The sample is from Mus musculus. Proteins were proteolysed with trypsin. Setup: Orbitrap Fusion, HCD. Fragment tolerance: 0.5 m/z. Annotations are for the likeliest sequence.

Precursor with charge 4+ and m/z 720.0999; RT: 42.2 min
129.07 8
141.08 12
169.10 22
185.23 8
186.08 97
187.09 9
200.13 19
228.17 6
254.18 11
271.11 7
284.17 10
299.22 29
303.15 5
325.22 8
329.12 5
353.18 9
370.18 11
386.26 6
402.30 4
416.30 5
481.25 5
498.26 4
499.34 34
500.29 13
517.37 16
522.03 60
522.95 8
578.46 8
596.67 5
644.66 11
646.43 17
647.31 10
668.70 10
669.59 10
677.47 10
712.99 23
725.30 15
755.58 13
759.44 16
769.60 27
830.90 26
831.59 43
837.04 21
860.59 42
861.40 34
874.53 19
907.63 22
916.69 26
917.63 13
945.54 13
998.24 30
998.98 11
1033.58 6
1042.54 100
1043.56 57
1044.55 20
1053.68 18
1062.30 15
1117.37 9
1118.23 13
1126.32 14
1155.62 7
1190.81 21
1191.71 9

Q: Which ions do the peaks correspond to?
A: y2 = 303.15, y3 = 416.30, y4 = 517.37, y5 = 646.43, y6 = 759.44, y7 = 874.53, y8 = 945.54, y9 = 1042.54, y9^2+ = 522.03, y10 = 1155.62, y10^2+ = 578.46, y16^2+ = 916.69, y17^2+ = 998.24, y18^2+ = 1062.30, y19^2+ = 1126.32, y20^2+ = 1190.81, y21^3+ = 837.04, y22^3+ = 860.59, b2 = 186.08, b3 = 299.22, b4 = 370.18, b5 = 498.26, b18^3+ = 668.70, y4-H2O = 499.34, y16-H2O^2+ = 907.63, b2-NH3 = 169.10, b4-NH3 = 353.18, b5-NH3 = 481.25, a3 = 271.11, y9 isotope = 1043.56

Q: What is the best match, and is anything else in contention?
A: ANIAQEQQYGSHEEHLPADLETLQR
Conf.: 99%

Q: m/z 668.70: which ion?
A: m/z 668.70 represents b18^3+, namely the first 18 residues (ANIAQEQQYGSHEEHLPA), charge 3+.

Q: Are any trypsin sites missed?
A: Zero missed sites.

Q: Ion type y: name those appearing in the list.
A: y2, y3, y4, y5, y6, y7, y8, y9, y10, y16, y17, y18, y19, y20, y21 and y22.